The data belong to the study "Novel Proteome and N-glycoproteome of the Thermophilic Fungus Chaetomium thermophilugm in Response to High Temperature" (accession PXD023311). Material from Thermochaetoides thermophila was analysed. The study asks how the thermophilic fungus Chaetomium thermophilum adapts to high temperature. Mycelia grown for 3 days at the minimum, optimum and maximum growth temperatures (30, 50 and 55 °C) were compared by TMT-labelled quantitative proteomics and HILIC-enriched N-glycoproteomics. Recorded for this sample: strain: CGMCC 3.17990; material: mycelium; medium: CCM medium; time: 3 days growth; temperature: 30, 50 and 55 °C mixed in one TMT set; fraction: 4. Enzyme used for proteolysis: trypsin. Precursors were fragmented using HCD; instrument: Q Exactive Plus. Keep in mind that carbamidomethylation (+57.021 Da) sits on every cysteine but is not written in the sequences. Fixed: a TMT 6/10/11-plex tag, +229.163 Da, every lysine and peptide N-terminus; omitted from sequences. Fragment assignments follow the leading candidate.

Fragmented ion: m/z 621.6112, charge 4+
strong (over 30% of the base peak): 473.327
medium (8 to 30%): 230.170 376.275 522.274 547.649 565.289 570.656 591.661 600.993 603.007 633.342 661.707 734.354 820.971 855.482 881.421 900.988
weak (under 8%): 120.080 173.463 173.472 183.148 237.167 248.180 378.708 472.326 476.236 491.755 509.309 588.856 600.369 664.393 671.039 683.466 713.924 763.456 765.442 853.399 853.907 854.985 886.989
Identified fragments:
376.275: y1
473.327: y2
237.167: y2^2
683.466: y4
664.393: b8^2
713.924: b9^2
763.456: b10^2
509.309: b10^3
820.971: b11^2
547.649: b11^3
900.988: b12^2
600.993: b12^3
633.342: b13^3
671.039: b14^3
230.170: whole tag
Potential peptides: {"RDSPGKVEVVDCPIPK": 0.99}
Modifications: only the fixed ones
Calculated monoisotopic mass: 2482.4186 Da
Precursor error: -1.2 ppm
Share of listed intensity explained: 53%
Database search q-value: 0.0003
Measured neutral mass: 2482.416 Da
Residues whose order the peaks leave open: R1-E8